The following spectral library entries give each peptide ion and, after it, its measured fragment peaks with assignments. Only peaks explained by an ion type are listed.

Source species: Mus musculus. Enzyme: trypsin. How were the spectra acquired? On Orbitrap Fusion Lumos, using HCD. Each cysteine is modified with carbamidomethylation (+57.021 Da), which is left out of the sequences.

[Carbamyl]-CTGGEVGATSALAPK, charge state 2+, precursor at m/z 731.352
129.102 78 y1-H2O
133.043 115 imm C(cam)
147.112 70 y1
176.049 176 a1
204.043 300 b1
226.155 58 y2-H2O
244.165 439 y2
305.091 66 b2
315.202 216 y3
344.102 102 b3-H2O
345.140 156 internal-TGGE
401.124 64 b4-H2O
428.285 71 y4
530.166 150 b5-H2O
548.173 148 b5
586.358 70 y6
620.829 96 y14-H2O++
647.243 74 b6
687.408 181 y7
758.443 167 y8
815.462 999 y9
914.529 457 y10
1043.574 85 y11
1100.587 173 y12
1157.619 188 y13
1258.660 320 y14
Posterior probability: 90%

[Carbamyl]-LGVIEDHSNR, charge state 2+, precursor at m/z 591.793
129.102 387 a1
157.096 155 b1
175.119 172 y1
214.118 571 b2
270.182 98 internal-GVI
285.192 281 a3
313.186 412 b3
376.196 165 y3
379.163 80 y6++
435.706 401 y7++
485.244 133 y8++
513.252 498 y4
583.287 100 precursor-NH3++
628.276 263 y5
757.323 784 y6
852.407 83 y7-H2O
870.405 999 y7
1026.501 251 y9
Posterior probability: 90%

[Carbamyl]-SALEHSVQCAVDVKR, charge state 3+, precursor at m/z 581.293
133.043 256 imm C(cam)
175.119 535 y1
184.072 345 b2-H2O
402.280 442 y3
517.308 999 y4
563.258 460 b5-H2O
575.619 235 precursor-NH3+++
616.379 955 y5
649.832 450 y11++
687.411 665 y6
714.354 400 y12++
749.364 265 b7-H2O
770.905 299 y13++
806.419 242 y14++
847.445 776 y7
895.433 313 b8
Posterior probability: 90%